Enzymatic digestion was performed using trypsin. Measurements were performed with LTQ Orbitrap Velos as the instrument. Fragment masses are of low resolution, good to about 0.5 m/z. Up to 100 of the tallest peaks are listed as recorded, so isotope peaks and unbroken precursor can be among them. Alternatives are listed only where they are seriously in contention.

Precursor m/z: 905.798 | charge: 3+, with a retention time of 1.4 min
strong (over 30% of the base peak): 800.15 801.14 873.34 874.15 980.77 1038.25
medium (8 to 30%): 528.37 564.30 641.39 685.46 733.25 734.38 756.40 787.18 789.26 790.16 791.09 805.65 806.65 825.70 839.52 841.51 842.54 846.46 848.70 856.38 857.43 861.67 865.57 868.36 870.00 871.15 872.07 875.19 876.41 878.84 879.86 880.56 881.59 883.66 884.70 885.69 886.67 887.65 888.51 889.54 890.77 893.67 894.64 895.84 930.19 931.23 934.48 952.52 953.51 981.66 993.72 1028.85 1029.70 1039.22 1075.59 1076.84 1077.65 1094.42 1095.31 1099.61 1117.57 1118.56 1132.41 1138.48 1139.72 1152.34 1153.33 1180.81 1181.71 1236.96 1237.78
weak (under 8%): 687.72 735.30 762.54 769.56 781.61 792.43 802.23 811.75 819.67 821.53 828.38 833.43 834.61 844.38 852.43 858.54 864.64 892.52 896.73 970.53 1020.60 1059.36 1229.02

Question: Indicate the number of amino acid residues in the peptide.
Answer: Its length is 25 residues.

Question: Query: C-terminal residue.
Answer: Lysine, i.e. K.

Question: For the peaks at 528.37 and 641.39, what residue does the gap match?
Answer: Here the gap is 113.02, a match for leucine or isoleucine (L/I) with its residue mass of 113.08.

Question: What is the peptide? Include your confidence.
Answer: [Acetyl]-LSLGDLDTLM[Oxidation]PQDM[Oxidation]INAKPISAAVK [99%]

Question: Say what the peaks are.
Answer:
- 528.37: b(5)
- 641.39: b(6)
- 685.46: y(7)
- 687.72: y(13)++
- 756.40: b(7)
- 800.15: y(15)++
- 857.43: b(8)
- 858.54: b(8) 13C
- 873.34: y(16)++
- 884.70: y(9)
- 885.69: y(9) 13C
- 930.19: y(17)++
- 970.53: b(9)
- 980.77: y(18)++
- 1038.25: y(19)++
- 1117.57: b(10)
- 1118.56: b(10) 13C
- 1152.34: y(21)++
- 1180.81: y(22)++

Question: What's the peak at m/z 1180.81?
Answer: Peak m/z 1180.81 -> y(22)++: the last 22 residues (GDLDTLMPQDMINAKPISAAVK), charge 2+.

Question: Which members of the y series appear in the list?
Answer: y7, y9, y13, y15, y16, y17, y18, y19, y21 and y22.

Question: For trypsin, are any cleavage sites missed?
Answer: Count: 0.